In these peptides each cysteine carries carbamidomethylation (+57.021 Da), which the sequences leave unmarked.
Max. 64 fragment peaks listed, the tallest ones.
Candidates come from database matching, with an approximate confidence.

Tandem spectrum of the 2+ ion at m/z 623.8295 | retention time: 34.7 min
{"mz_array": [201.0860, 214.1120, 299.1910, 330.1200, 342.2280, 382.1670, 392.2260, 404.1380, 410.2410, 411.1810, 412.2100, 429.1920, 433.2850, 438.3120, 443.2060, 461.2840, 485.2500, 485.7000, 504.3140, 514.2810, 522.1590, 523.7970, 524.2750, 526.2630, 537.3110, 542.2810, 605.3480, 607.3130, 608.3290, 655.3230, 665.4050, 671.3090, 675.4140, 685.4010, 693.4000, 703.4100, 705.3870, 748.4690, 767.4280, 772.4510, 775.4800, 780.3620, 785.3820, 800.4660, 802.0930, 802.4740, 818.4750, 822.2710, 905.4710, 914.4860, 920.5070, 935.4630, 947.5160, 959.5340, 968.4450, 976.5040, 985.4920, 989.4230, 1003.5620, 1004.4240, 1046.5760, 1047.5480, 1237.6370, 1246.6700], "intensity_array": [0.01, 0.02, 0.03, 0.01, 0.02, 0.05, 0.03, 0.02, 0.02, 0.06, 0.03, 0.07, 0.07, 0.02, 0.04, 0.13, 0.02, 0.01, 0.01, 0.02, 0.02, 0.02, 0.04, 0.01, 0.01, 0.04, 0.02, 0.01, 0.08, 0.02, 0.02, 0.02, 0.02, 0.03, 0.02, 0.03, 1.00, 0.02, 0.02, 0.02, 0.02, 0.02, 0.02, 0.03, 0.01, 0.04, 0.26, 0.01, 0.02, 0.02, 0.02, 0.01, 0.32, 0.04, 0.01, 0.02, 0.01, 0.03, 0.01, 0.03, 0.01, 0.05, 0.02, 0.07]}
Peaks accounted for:
382.1670	y3 +HPE
608.3290	y5 +LL
705.3870	y6 +P
818.4750	y7 +L
947.5160	y8 +E
1046.5760	y9 +V
523.7970	y9^2
201.0860	b2 +EA
429.1920	b4 +VE
542.2810	b5 +L
800.4660	y7-H2O
411.1810	b4-H2O
524.2750	b5-H2O
514.2810	a5
461.2840	int PLLH
Match: EAVELPLLHPE 0.99
PTMs: none
Elemental formula: C57H91N13O18
Mass error: -12.9 ppm
Bond coverage: 6 of 10
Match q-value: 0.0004
Observed mass: 1245.644 Da
Peptide ends: one end was not made by the enzyme
Residues the ladder does not order: E1-A2, H9-E11

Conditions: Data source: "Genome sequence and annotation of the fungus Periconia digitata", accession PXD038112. The sample originates from Periconia digitata. The sample: strain: Y3 (CNCM I-4278); material: mycelium. Proteolysis: trypsin. Instrument = timsTOF Pro.